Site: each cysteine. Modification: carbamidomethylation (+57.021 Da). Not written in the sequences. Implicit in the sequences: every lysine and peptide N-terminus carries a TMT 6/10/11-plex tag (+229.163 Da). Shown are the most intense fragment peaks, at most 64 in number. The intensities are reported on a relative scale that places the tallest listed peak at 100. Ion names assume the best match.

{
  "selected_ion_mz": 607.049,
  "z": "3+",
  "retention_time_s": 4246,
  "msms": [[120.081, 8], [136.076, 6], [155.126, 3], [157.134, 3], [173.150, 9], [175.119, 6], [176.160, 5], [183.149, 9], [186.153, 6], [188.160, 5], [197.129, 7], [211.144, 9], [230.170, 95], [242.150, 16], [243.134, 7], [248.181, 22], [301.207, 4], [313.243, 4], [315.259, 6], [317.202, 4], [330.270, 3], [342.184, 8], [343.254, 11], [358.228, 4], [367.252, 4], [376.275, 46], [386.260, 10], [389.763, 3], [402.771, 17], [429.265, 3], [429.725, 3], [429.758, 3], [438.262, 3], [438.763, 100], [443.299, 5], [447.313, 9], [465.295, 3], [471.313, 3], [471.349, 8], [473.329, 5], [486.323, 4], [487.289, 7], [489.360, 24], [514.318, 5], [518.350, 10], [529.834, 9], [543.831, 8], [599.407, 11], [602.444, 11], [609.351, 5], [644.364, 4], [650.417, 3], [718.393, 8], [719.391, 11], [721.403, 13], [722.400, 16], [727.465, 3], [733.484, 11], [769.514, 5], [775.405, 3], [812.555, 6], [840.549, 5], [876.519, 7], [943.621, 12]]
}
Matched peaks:
376.28: y1+
489.36: y2+
602.44: y3+
733.48: y4+
943.62: y6+
317.20: b1+
876.52: b4+
438.76: b4++
487.29: b5++
543.83: b6++
609.35: b7++
471.35: y2-H2O+
429.76: b4-H2O++
342.18: internal-PIM
230.17: tag ion
Best hit: SKSDPIMLLK
Certainty: 99%
Molecular formula: C74[13C]12H150N15[15N]3O21S
Theoretical neutral mass: 1818.1257 Da
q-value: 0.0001
From protein: Pyruvate dehydrogenase E1 component subunit alpha, somatic form, mitochondrial (Pdha1, P35486)
Residues the ladder does not order: K2-D4

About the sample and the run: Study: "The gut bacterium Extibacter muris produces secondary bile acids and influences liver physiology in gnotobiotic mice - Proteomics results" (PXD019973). Species of origin: Mus musculus. Recorded for this sample: material: liver. Protease used: trypsin. What were the spectra measured on? Q Exactive HF.